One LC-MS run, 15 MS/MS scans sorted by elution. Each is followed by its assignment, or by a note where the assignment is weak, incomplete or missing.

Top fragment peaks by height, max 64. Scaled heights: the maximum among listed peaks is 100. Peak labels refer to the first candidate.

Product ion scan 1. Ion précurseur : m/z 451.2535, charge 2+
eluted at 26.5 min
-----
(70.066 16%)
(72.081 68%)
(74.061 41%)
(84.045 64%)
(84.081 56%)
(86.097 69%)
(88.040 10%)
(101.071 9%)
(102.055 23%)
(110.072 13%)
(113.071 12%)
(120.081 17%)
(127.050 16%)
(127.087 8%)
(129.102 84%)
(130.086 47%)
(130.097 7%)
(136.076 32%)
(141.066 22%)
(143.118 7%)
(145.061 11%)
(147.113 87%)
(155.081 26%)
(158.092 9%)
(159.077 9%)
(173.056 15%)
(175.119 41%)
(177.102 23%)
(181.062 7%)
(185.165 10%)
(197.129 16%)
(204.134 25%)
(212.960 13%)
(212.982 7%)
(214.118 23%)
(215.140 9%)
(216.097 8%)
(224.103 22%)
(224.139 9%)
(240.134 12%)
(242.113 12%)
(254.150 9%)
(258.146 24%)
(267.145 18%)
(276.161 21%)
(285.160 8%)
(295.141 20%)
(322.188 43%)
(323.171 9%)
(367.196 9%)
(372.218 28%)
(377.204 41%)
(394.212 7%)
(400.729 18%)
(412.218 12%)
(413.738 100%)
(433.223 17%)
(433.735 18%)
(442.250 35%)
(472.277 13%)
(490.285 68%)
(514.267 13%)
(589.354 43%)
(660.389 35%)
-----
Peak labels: y1 +K 147.113, y2 +E 276.161, y3 +T 377.204, y4 +L 490.285, y5 +V 589.354, y6 +A 660.389, y7^2 +T(-h2o) 372.218, b2 +GT 159.077, b3 +T(-h2o) 242.113, b5 +AV 412.218, y1-H2O 129.102, y1-NH3 130.086, y2-H2O 258.146, y4-H2O 472.277, y6-NH3^2 322.188, y8-H2O^2 413.738, b2-H2O 141.066, b3-H2O 224.103, b4-H2O 295.141, b5-H2O 394.212, a3 214.118, parent-H2O^2 442.250, T(-h2o)A-CO internal 127.087, T(-h2o)A internal 155.081, LT-H2O internal 197.129, LT internal 215.140, T(-h2o)AV internal 254.150, Imm-V 72.081, Imm-T 74.061, Imm-E-H2O 84.045, Imm-K-NH3 84.081, Imm-L/I 86.097, Imm-E 102.055
Sequence: GTT(-h2o)AVLTEK, likely, 75%; or GT(-h2o)TAVLTEK, unlikely, 10%
Measured neutral mass: 900.492 Da

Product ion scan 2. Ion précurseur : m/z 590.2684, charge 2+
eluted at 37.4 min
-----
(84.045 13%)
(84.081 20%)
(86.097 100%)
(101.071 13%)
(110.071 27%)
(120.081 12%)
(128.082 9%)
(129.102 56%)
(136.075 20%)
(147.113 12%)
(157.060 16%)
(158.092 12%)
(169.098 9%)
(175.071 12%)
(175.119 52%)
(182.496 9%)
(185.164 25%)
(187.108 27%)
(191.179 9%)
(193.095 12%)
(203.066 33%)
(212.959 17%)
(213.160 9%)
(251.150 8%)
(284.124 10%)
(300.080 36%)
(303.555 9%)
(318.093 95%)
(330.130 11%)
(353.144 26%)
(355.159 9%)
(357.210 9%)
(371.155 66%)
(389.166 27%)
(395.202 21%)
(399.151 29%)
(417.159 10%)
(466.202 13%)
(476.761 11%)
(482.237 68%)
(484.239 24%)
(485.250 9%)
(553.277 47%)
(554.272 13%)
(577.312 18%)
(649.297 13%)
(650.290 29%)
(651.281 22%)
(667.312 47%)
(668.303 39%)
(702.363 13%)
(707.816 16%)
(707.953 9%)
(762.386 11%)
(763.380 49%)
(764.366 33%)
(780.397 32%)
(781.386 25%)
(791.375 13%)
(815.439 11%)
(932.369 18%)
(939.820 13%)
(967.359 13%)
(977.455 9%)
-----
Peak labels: y1 +R 175.119, y3 +GY 395.202, y4 +S 482.237, y5 +A 553.277, y6 +N(-nh3) 650.290, y7 +I 763.380, y9 +DV 977.455, b2 +SD 203.066, b3 +D 318.093, b4 +V 417.159, y1-NH3 158.092, b3-H2O 300.080, b4-H2O 399.151, a2 175.071, a4 389.166, VI-CO internal 185.164, VI internal 213.160, DDV internal 330.130, Imm-L/I 86.097, Imm-Y 136.075
Sequence: SDDVIN(-nh3)ASGYR, possible, 55%
Measured neutral mass: 1178.522 Da

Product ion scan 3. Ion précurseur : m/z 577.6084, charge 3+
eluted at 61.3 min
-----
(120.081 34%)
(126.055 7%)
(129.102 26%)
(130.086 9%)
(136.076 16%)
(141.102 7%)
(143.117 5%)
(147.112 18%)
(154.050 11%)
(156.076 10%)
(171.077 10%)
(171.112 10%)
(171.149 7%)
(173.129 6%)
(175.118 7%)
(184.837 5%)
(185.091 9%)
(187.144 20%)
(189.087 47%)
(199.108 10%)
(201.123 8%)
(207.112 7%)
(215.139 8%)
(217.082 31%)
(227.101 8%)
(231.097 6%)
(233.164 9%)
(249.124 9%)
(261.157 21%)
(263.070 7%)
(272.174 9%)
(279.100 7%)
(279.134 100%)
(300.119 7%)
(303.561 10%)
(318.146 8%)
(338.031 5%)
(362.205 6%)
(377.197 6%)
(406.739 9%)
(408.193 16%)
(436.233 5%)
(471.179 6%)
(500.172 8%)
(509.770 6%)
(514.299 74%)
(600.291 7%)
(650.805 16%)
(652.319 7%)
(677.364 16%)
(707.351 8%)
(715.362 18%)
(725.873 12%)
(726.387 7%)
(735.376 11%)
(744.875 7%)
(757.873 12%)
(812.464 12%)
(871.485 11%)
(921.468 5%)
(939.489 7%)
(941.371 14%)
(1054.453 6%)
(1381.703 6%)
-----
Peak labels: y1 +K 147.112, y2 +N 261.157, y3 +M(ox) 408.193, y6 +VGL 677.364, y10^2 600.291, y11^2 +T 650.805, y12^2 +I 707.351, y13^2 +T 757.873, b2 +SE 217.082, b8 941.371, b9 +L 1054.453, y1-H2O 129.102, y1-NH3 130.086, y5-CH4SO 514.299, y13-CH4SO^2 725.873, b3-H2O 300.119, a2 189.087, GLM(ox) internal 318.146
Sequence: SETITEEELVGLM(ox)NK and a sodium ion in place of a proton (+21.982 Da), position not fixed by the fragments, probable, 90%
Measured neutral mass: 1729.803 Da

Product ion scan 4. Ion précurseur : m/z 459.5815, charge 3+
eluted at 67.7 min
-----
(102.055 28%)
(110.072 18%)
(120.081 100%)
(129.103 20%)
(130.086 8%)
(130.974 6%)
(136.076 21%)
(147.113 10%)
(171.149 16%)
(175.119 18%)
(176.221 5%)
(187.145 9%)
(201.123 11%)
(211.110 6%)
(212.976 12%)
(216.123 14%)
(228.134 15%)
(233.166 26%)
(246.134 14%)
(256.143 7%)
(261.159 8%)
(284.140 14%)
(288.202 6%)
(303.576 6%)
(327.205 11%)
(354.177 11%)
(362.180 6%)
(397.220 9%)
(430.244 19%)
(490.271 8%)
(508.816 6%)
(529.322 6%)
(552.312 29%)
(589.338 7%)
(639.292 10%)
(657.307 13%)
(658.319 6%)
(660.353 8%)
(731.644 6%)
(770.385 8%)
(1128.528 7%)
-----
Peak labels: y1 +K 147.113, y3 +PW 430.244, y4 +V 529.322, b2 +VQ 228.134, b3 +V 327.205, b4 +Y 490.271, b5 +V 589.338, y1-H2O 129.103, y1-NH3 130.086, y6-NH3 770.385, b2-NH3 211.110, Imm-E 102.055, Imm-Y 136.076
Sequence: VQVYVEEVPWK with an M+1 precursor, confident, 99%
PTMs: none
Theoretical neutral mass: 1374.7184 Da
Share of listed intensity explained: 30%
Backbone bonds with an ion: 7 of 10
Measured neutral mass: 1375.723 Da (M+1 peak)

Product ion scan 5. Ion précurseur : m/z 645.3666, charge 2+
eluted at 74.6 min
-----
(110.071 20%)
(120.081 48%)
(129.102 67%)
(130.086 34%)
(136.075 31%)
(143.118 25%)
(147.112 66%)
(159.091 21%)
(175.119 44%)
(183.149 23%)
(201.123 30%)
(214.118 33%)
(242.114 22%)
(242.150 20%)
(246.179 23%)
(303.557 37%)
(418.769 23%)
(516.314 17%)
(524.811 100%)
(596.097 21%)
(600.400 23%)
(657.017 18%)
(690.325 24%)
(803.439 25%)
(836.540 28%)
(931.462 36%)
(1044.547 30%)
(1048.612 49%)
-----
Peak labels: y1 +K 147.112, y2 +V 246.179, y7 836.540, y7^2 418.769, y9 +PD 1048.612, y9^2 524.811, b2 +(fo)-NV 242.114, b6 690.325, b8 +LQ 931.462, b9 +L 1044.547, y1-H2O 129.102, y1-NH3 130.086, a2 214.118, LQ internal 242.150, Imm-H 110.071
Sequence: (fo)-NVPDHVLQLVK, probable, 85%
PTMs: formylation on the N-terminus
Theoretical neutral mass: 1288.7139 Da
Share of listed intensity explained: 61%
Backbone bonds with an ion: 6 of 10
Measured neutral mass: 1288.719 Da

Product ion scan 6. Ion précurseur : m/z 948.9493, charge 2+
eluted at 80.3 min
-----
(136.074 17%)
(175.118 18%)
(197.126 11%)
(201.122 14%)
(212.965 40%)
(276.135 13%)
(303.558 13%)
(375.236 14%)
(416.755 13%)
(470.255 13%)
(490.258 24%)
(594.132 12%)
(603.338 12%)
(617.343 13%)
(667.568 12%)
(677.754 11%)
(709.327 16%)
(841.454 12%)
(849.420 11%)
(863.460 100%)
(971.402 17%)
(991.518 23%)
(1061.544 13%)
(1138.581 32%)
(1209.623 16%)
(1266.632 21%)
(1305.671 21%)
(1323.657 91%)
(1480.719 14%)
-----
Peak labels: y1 +R 175.118, y3 +SL 375.236, y4 +D 490.258, y5 +L 603.338, y7 +PY 863.460, y8 +Q 991.518, y9 +F 1138.581, y10 +A 1209.623, y11 +G 1266.632, y12 +G 1323.657, y12-H2O 1305.671, SL internal 201.122, FQ internal 276.135, Imm-Y 136.074
Sequence: MGN(deam)GGGVGGAFQPYLDSLR, probable, 90%
PTMs: deamidation on N3
Theoretical neutral mass: 1895.8836 Da
Share of listed intensity explained: 65%
Backbone bonds with an ion: 10 of 18
Measured neutral mass: 1895.884 Da

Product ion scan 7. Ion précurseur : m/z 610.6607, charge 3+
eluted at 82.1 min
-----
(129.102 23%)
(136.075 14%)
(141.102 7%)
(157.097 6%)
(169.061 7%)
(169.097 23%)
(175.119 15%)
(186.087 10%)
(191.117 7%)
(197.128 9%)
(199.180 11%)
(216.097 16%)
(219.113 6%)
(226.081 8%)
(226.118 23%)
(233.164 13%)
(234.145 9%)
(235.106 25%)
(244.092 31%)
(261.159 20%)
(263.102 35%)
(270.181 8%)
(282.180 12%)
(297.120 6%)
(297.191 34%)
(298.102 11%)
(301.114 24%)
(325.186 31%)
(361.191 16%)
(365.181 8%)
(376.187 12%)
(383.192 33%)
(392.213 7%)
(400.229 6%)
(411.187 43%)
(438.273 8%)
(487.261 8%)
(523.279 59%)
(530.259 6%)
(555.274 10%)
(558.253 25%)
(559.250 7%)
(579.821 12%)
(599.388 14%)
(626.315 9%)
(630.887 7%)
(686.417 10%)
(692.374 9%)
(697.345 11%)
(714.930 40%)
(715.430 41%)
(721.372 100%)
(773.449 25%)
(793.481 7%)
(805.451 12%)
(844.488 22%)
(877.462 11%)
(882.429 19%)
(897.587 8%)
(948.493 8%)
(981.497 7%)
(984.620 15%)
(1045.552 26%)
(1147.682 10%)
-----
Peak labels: no assignments
Sequence: none found
Measured neutral mass: 1828.960 Da

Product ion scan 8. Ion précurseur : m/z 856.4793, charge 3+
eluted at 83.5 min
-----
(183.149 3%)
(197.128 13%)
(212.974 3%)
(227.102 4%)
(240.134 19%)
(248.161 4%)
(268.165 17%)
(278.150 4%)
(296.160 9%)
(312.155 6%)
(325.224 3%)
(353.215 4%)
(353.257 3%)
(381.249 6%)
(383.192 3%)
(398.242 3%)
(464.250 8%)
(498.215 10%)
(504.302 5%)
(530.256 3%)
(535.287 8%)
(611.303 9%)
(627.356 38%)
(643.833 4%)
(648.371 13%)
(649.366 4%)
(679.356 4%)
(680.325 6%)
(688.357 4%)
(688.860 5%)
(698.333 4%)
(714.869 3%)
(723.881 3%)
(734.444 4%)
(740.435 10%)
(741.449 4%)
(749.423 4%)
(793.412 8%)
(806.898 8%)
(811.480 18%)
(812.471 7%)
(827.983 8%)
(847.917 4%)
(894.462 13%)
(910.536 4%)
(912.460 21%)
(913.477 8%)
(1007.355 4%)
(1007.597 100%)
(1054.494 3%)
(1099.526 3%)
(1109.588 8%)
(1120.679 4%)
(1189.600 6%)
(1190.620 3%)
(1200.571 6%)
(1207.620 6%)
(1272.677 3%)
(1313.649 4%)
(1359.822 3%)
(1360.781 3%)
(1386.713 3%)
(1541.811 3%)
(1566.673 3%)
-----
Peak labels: y6 627.356, y7 +L 740.435, y8 +A 811.480, y9 +V 910.536, y10 +P 1007.597, y10^2 504.302, y11 +L 1120.679, y14 +PAA 1359.822, y17^2 +PPT 827.983, b3 +DPV 312.155, b5 +GE 498.215, b6 +I 611.303, b7 +S 698.333, b9 +IT 912.460, b12 +PPT 1207.620, b7-H2O 680.325, b8-H2O 793.412, b9-H2O 894.462, b12-H2O 1189.600, b16-H2O 1541.811, PV internal 197.128, PAA internal 240.134, PVA internal 268.165, TPP-H2O internal 278.150, TPP internal 296.160, PAAL internal 353.215, ALPV internal 381.249, PVGE internal 383.192, PPTPA internal 464.250, PPTPAA internal 535.287
Sequence: DPVGEISITPPTPAALPVALPAVANR with an M+1 precursor, probable, 90%
PTMs: none
Theoretical neutral mass: 2565.4166 Da
Share of listed intensity explained: 72%
Backbone bonds with an ion: 12 of 25
Measured neutral mass: 2566.416 Da (M+1 peak)

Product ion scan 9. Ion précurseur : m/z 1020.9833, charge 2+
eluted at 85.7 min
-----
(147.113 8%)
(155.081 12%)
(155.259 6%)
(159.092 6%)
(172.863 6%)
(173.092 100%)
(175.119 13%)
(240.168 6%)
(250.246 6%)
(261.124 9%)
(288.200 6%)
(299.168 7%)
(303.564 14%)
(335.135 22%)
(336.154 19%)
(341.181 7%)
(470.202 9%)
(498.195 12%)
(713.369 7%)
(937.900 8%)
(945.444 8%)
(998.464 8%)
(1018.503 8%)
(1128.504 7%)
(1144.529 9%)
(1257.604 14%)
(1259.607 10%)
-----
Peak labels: y2 +PG 173.092, y3 +Y 336.154, b2 +GP 155.081, b10 1144.529, b11 +L 1257.604, a3 240.168, YP internal 261.124, YGN internal 335.135, YGNY internal 498.195
Sequence: GPIQSM(ox)FFGYLLYGNYPG with an M+1 precursor, probable, 85%; or GP(ox)IQSMFFGYLLYGNYPG with an M+1 precursor, unlikely, 5%
PTMs: oxidation on M6
Theoretical neutral mass: 2038.9499 Da
Share of listed intensity explained: 59%
Backbone bonds with an ion: 5 of 17
Measured neutral mass: 2039.952 Da (M+1 peak)

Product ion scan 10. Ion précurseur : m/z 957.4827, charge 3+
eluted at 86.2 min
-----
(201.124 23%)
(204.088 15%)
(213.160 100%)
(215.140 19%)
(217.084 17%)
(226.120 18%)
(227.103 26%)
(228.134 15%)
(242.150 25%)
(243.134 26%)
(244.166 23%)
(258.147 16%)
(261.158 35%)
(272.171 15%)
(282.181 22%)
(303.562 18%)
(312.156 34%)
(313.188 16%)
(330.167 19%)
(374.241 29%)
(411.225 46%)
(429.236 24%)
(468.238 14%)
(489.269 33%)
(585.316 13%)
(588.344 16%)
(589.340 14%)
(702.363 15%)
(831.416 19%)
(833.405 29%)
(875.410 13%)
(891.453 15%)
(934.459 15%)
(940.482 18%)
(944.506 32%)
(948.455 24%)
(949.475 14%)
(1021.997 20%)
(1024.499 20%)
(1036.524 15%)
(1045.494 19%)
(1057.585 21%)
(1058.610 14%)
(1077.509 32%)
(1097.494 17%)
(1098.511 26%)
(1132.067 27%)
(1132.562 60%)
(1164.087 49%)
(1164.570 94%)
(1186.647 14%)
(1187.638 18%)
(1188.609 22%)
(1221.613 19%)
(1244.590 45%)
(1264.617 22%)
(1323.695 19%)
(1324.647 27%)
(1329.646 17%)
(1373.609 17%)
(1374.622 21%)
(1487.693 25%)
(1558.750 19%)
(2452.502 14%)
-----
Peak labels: y2 +NK 261.158, y3 +L 374.241, y4 +D 489.269, y5 +V 588.344, y7 +NE 831.416, y8 +L 944.506, y9 +I 1057.585, y10 +E 1186.647, y11 +H 1323.695, y16^2 948.455, y17^2 +M(ox) 1021.997, b2 +VL 213.160, b4 +ES 429.236, y10-NH3^2 585.316, y18-NH3^2 1077.509, b4-H2O 411.225, b15-NH3^2 833.405, b20-H2O^2 1132.067, b20-NH3^2 1132.562, SIG internal 258.147, LES-H2O internal 312.156, LES internal 330.167
Sequence: VLESIGVQM(ox)DENTLHEILNEVDLNK with an M+2 precursor, possible, 60%; or VLESIGVQM(ox)DEN(deam)TLHEILNEVDLNK with an M+1 precursor, unlikely, 30%; or VLESIGVQ(deam)M(ox)DENTLHEILNEVDLNK with an M+1 precursor, unlikely, 10%
Measured neutral mass: 2869.426 Da (M+2 peak)

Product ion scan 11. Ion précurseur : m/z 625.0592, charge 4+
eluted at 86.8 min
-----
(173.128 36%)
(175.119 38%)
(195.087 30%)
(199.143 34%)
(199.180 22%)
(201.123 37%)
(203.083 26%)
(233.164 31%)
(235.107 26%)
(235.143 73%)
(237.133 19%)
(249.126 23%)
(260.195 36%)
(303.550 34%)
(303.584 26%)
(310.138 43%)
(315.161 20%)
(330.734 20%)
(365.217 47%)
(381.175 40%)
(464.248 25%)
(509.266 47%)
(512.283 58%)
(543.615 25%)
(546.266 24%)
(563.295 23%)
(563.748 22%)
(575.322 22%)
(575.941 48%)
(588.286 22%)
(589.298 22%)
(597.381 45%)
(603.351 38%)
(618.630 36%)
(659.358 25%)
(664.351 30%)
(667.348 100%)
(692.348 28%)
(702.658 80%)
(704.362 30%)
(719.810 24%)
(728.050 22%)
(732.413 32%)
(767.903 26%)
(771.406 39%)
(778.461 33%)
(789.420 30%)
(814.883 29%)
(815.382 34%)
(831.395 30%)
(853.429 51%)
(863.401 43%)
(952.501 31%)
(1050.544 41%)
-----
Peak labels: y2 +LK 260.195, y5 +PM(ox)Y 667.348, y6 +W 853.429, y7 +V 952.501, y13^2 814.883, y14^2 +P 863.401, y14^3 575.941, y18^3 702.658, b7 771.406, y5-CH4SO 603.351, a2 235.143, PPD internal 310.138, PPDA internal 381.175, y13^2 isotope 815.382
Sequence: VYKPPDAPGYFDGHVWPM(ox)YLK with an M+1 precursor, probable, 85%
PTMs: oxidation on M18
Theoretical neutral mass: 2495.1984 Da
Share of listed intensity explained: 36%
Backbone bonds with an ion: 7 of 20
Measured neutral mass: 2496.208 Da (M+1 peak)

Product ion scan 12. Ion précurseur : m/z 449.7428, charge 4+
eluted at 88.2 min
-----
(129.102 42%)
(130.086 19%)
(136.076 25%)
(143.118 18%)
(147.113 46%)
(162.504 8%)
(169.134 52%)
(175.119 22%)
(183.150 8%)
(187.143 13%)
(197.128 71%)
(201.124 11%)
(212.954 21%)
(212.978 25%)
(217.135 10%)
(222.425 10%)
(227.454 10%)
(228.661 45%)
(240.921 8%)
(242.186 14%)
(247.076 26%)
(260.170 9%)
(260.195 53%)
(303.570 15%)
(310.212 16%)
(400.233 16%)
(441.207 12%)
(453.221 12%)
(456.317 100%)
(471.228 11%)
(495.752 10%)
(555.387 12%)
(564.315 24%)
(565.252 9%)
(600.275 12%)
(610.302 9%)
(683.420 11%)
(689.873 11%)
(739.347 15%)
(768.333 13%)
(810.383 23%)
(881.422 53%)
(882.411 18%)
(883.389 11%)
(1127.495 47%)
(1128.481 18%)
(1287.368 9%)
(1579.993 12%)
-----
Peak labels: y1 +K 147.113, y2 +L 260.195, y4 +PV 456.317, y4^2 228.661, y5 +V 555.387, b5 610.302, b6 +E 739.347, b7 +A 810.383, b8 +A 881.422, b8^2 441.207, b10 +MD 1127.495, y1-H2O 129.102, y1-NH3 130.086, y2-H2O 242.186, a2 217.135, VP-CO internal 169.134, VP internal 197.128, MD internal 247.076, LVP internal 310.212
Sequence: IMEHVEAAMDLVPVLK with an M+1 precursor, confident, 99%
PTMs: none
Theoretical neutral mass: 1793.9420 Da
Share of listed intensity explained: 62%
Backbone bonds with an ion: 9 of 15
Measured neutral mass: 1794.942 Da (M+1 peak)

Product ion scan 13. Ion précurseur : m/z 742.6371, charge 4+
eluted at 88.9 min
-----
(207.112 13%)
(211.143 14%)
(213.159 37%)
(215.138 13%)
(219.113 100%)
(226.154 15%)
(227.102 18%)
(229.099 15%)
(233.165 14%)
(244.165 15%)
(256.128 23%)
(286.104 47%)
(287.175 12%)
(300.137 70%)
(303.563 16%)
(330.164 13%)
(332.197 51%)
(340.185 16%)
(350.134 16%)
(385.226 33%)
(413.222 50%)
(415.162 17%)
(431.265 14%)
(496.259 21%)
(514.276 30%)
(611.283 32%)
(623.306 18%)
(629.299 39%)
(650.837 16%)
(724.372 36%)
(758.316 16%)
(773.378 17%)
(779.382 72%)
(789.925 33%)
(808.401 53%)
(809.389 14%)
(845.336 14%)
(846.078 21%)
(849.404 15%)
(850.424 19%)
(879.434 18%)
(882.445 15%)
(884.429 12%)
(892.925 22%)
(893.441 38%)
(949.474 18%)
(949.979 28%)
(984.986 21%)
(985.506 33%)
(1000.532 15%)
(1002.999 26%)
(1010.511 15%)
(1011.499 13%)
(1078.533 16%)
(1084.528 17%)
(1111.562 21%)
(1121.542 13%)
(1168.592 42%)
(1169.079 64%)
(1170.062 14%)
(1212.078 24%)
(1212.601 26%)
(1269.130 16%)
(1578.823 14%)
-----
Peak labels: y8 1010.511, y9 +T 1111.562, y13 1578.823, y13^2 789.925, y17^2 1002.999, y18^2 +Y 1084.528, y20^2 +PA 1168.592, y20^3 779.382, y21^2 +S 1212.078, y21^3 808.401, y22^3 +L 846.078, b2 +AF 219.113, b3 +I 332.197, b4 +V 431.265, y5-NH3 623.306, SPA internal 256.128
Sequence: AFIVLSPAYSSHDPEKLTQELQEHVK with an M+1 precursor, probable, 90%
PTMs: none
Theoretical neutral mass: 2965.5185 Da
Share of listed intensity explained: 33%
Backbone bonds with an ion: 10 of 25
Measured neutral mass: 2966.519 Da (M+1 peak)

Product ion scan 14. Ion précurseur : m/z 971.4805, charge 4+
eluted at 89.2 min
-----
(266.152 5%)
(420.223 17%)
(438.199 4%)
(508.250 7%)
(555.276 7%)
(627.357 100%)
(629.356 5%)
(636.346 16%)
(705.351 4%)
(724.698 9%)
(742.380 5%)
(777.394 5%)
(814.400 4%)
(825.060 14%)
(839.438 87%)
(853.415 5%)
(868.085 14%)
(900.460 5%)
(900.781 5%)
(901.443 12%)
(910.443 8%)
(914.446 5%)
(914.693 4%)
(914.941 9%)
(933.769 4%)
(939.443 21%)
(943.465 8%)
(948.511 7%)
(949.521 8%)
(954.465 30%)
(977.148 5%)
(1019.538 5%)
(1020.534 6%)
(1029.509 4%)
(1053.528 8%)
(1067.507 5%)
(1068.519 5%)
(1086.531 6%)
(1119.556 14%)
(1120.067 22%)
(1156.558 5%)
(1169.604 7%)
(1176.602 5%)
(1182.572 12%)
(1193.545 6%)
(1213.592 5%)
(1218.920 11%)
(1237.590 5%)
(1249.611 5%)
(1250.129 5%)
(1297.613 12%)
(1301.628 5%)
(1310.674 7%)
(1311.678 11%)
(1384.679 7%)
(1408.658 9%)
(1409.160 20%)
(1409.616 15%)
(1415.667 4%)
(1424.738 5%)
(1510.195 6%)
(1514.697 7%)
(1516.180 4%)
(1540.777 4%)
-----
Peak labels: y5 627.357, y6 +D 742.380, y7 +P 839.438, y7^2 420.223, y8 +D 954.465, y9 +V 1053.528, y10 +E 1182.572, y11 +D 1297.613, y20^2 1193.545, y25^2 1510.195, y31^3 1218.920, y31^4 914.446, b23^3 900.460, b24^3 +E 943.465, PSVSH internal 508.250, PSVSHK internal 636.346, y31^4 isotope 914.693, y31^4 2nd isotope 914.941
Sequence: ILPSVSHKPFEFIDQGHITHNWDEVDPDPNQLR with an M+2 precursor, probable, 85%
PTMs: none
Theoretical neutral mass: 3879.8969 Da
Share of listed intensity explained: 50%
Backbone bonds with an ion: 10 of 32
Measured neutral mass: 3881.893 Da (M+2 peak)

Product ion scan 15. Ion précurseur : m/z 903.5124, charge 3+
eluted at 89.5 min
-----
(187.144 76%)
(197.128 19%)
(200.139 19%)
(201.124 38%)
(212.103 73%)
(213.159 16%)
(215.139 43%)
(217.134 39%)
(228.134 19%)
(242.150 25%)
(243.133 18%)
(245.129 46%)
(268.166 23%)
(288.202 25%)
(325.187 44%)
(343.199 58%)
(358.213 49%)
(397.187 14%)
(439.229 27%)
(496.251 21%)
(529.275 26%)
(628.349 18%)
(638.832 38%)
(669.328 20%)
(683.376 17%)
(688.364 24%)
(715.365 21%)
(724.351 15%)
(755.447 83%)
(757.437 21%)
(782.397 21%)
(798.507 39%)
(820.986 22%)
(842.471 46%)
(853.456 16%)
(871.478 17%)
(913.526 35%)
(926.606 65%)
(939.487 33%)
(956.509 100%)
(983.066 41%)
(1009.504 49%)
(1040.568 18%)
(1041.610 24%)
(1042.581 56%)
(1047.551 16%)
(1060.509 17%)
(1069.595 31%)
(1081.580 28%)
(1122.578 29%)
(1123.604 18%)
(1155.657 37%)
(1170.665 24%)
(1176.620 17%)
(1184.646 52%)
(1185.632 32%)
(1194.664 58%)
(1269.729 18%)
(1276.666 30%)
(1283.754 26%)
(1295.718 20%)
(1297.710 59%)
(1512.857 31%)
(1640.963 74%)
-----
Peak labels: y9 926.606, y10 +D 1041.610, y11 +E 1170.665, y12 +L 1283.754, y15 +PFL 1640.963, y15^2 820.986, y18^2 +PNL 983.066, b2 +TL 215.139, b3 +Q 343.199, b4 +W 529.275, b5 +V 628.349, b2-H2O 197.128, b3-H2O 325.187, a2 187.144, LPF internal 358.213, NPNL internal 439.229, PFLLED internal 715.365
Sequence: TLQWVNPNLPFLLEDPVLSAIAKK with an M+2 precursor, probable, 85%; or TLQWVN(deam)PNLPFLLEDPVLSAIAKK with an M+1 precursor, unlikely, 5%
PTMs: none
Theoretical neutral mass: 2705.5156 Da
Share of listed intensity explained: 30%
Backbone bonds with an ion: 10 of 23
Measured neutral mass: 2707.515 Da (M+2 peak)

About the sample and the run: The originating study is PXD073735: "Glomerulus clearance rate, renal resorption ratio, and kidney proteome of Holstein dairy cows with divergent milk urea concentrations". Organism: Bos taurus. Sample details: strain: German Holstein; material: kidney cortex and medulla; medium: total mixed ration, 15% crude protein. Digested with trypsin. The instrument used was Q Exactive HF.